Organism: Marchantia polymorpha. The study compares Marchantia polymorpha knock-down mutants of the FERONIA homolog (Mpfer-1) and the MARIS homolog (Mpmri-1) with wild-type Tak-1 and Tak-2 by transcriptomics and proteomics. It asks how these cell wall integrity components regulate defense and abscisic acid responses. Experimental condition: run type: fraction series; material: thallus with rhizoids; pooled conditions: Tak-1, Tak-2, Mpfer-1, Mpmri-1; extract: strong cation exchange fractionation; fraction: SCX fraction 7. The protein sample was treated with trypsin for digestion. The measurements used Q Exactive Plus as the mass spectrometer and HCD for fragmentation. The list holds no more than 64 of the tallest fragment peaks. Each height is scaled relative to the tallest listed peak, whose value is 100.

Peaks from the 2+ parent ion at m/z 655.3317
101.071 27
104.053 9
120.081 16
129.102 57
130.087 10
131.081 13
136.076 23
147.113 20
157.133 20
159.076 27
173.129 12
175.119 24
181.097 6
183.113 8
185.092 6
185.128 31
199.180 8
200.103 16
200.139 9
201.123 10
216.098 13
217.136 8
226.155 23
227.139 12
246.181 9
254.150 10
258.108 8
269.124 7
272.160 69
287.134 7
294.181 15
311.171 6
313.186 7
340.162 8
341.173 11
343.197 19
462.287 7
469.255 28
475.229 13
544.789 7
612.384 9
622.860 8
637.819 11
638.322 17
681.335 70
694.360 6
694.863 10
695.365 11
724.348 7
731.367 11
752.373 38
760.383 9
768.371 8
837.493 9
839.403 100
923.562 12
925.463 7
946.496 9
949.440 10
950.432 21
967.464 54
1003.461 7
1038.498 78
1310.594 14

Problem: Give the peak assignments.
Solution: 175.12 y_1 +R, 469.26 y_3 +FF, 681.34 y_5 +PD, 752.37 y_6 +A, 839.40 y_7 +S, 967.46 y_8 +Q, 1038.50 y_9 +A, 159.08 b_2 +SA, 272.16 b_3 +I, 343.20 b_4 +A, 950.43 y_8-NH3, 475.23 y_8-H2O^2, 254.15 b_3-H2O, 131.08 a_2, 157.13 internal AI-CO, 185.13 internal AI, 200.10 internal AQ, 216.10 internal QS, 269.12 internal AQS-H2O, 287.13 internal AQS, 313.19 internal IAQ, 101.07 Imm-Q, 120.08 Imm-F

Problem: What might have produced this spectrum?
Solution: SAIAQSAPDFFR
Chance of being right: 0.99

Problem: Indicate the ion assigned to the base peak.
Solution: The ion at m/z 839.403 is y_7, corresponding to the last 7 residues (SAPDFFR), charge 1+.

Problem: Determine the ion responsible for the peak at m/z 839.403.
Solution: m/z 839.403 corresponds to y_7, i.e. the last 7 residues (SAPDFFR), charge 1+.

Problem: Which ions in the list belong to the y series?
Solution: y1, y3, y5, y6, y7, y8 and y9.